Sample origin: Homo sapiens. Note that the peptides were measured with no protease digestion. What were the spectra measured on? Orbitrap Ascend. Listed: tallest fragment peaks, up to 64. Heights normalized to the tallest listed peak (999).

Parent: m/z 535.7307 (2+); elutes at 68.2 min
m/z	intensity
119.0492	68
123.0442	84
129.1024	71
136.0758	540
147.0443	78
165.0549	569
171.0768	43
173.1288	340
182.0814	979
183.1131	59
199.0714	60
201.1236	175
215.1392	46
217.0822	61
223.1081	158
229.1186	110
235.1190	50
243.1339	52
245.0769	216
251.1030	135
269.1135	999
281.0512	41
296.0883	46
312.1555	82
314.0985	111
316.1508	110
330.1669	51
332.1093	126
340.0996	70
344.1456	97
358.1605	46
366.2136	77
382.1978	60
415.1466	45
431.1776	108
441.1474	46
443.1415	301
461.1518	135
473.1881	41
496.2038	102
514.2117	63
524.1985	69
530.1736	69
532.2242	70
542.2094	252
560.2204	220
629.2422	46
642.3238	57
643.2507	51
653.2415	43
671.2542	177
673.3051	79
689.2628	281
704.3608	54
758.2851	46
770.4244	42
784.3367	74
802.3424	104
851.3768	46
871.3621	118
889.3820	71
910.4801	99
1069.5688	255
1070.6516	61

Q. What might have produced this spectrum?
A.
1) ESDEVELSY, probability 99%

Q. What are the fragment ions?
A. 182.0814: y1, 269.1135: y2, 382.1978: y3, 217.0822: b2, 332.1093: b3, 461.1518: b4, 560.2204: b5, 689.2628: b6, 802.3424: b7, 889.3820: b8, 251.1030: y2-H2O, 199.0714: b2-H2O, 314.0985: b3-H2O, 443.1415: b4-H2O, 542.2094: b5-H2O, 671.2542: b6-H2O, 784.3367: b7-H2O, 871.3621: b8-H2O, 532.2242: a5, 173.1288: int LS-CO, 183.1131: int LS-H2O, 201.1236: int LS, 215.1392: int EL-CO, 229.1186: int EV, 243.1339: int EL, 245.0769: int DE, 312.1555: int ELS-H2O, 330.1669: int ELS, 344.1456: int DEV, 358.1605: int EVE, 431.1776: int SDEV, 473.1881: int DEVE, 136.0758: Imm-Y

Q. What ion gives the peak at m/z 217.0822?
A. Peak at m/z 217.0822, assigned b2: the first 2 residues (ES), charge 1+.

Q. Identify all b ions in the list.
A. b2, b3, b4, b5, b6, b7 and b8.

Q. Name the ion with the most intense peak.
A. The signal at m/z 269.1135 is annotated y2: the last 2 residues (SY), charge 1+.